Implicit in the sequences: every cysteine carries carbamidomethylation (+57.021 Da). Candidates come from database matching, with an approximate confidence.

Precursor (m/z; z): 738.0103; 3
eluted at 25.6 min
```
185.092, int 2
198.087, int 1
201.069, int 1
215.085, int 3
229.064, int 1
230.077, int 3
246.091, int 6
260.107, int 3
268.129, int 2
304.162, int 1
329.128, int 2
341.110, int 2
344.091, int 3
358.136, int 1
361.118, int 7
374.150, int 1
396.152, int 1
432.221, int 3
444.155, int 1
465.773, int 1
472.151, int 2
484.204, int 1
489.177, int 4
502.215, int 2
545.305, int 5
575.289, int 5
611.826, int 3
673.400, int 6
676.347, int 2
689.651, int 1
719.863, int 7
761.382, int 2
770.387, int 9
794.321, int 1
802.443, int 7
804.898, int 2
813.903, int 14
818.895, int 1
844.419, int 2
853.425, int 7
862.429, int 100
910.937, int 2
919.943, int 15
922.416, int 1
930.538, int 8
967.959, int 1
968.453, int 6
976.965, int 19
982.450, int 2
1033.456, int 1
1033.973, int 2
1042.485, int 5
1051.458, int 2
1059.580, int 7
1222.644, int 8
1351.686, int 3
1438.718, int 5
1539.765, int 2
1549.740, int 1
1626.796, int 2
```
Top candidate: GAMNDPSTSEYEKEKLQER
Conf.: secure, 99%
Lower-ranked matches: none
Modified residues: none
Chemical formula: C91H146N26O36S
Monoisotopic mass: 2211.0114 Da
Precursor mass error: -1.0 ppm
Explained intensity: 88%
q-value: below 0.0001
Protein match: Mitochondrial heat shock protein 60-like protein (CTHT_0006080, G0RYB3)
Protein positions: 377-395
Taxon: Chaetomium thermophilum
Observed mass: 2211.009 Da
Residues whose order the peaks leave open: G1-A2, E18-R19
Peaks accounted for: 185.092 PS internal; 230.077 ND internal; 246.091 MN internal; 260.107 b3+; 304.162 y2+; 361.118 MND internal; 374.150 b4+; 432.221 y3+; 465.773 y7++; 472.151 b5-NH3+; 489.177 b5+; 502.215 PSTSE internal; 545.305 y4+; 611.826 y9++; 673.400 y5+; 676.347 y10++; 719.863 y11++; 761.382 y12-H2O++; 770.387 y12++; 802.443 y6+; 804.898 y13-H2O++; 813.903 y13++; 853.425 y14-H2O++; 862.429 y14++; 910.937 y15-H2O++; 919.943 y15++; 930.538 y7+; 967.959 y16-H2O++; 968.453 y16-NH3++; 976.965 y16++; 1033.973 y17-NH3++; 1042.485 y17++; 1059.580 y8+; 1222.644 y9+; 1351.686 y10+; 1438.718 y11+; 1539.765 y12+; 1626.796 y13+

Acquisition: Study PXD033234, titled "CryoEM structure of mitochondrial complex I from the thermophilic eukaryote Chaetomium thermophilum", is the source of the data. Organism: Thermochaetoides thermophila. Recorded for this sample: material: purified mitochondrial complex I. Proteins were subjected to digestion with trypsin. For these measurements the instrument was Orbitrap Fusion Lumos and fragmentation was done by HCD.